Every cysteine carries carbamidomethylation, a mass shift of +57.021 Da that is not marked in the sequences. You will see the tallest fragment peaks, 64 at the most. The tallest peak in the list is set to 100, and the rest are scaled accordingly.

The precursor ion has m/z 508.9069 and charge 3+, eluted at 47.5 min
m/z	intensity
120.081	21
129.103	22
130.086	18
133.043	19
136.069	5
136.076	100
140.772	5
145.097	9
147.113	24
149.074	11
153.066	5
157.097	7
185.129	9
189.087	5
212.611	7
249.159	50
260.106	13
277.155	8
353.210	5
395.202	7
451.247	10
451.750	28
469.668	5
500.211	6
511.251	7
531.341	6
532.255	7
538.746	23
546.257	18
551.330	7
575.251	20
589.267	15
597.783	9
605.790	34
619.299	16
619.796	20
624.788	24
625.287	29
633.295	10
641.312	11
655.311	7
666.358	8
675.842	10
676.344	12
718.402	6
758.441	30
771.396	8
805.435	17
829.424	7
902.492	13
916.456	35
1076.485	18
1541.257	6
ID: YIATCSYDRTFK (prob. 90%)
Formula: C68H101N17O21S; Cleavages seen: 8 of 11; Protein's organism: Trichoplusia ni; Order taken from the database: Y1-I2, R9-F11
Peak identities: immonium F (120.081), y1-H2O (129.103), y1-NH3 (130.086), immonium C(cam) (133.043), immonium Y (136.076), y1 (147.113), int IA (185.129), a2 (249.159), b2 (277.155), y8 2+ (538.746), y4 (551.330), y9 2+ (589.267), y10 2+ (624.788), y10 2+ 13C (625.287), y5 (666.358), y6 (829.424), y7 (916.456), y8 (1076.485)

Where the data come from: The sample was taken from Trichoplusia ni. The peptides result from digestion with trypsin. Spectra from Orbitrap Exploris 480, fragmentation method HCD.